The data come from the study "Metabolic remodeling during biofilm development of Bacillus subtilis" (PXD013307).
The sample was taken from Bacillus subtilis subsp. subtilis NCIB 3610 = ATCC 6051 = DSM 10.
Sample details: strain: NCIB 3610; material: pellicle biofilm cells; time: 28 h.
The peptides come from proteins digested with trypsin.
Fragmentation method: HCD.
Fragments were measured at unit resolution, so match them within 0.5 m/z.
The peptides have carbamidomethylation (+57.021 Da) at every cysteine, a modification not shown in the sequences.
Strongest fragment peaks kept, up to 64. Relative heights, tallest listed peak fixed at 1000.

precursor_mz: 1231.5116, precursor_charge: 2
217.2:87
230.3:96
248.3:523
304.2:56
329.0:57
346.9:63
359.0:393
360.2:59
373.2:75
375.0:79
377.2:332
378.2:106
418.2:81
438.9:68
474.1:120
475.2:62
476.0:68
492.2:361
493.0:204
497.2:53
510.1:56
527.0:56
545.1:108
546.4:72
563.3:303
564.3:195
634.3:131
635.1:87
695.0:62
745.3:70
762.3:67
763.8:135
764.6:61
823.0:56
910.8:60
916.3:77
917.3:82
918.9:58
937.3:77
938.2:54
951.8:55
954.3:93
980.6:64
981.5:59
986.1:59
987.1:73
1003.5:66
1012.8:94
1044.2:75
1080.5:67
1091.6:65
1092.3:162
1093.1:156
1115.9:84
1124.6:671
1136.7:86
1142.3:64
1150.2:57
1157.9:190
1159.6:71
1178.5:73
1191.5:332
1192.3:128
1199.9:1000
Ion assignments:
- y2, 248.3
- y3, 377.2
- y5, 563.3
- y6, 634.3
- y7, 762.3
- b2, 217.2
- b3, 304.2
- b9, 937.3
- y2-H2O, 230.3
- y7-NH3, 745.3
- b4-H2O, 373.2
- b6-H2O, 545.1
- b5-H2O or y4-H2O, 474.1
- b5 or y4, 492.2
- y3 isotope, 378.2
- b9 isotope, 938.2
Match: TDSSTAMQDMREEAM[Oxidation]QAADETK (moderate); or TDSSTAMQDM[Oxidation]REEAMQAADETK (very low)
Localization is not certain.
Source protein: Uncharacterized protein YtxH (ytxH, P40780)
Location: 104-125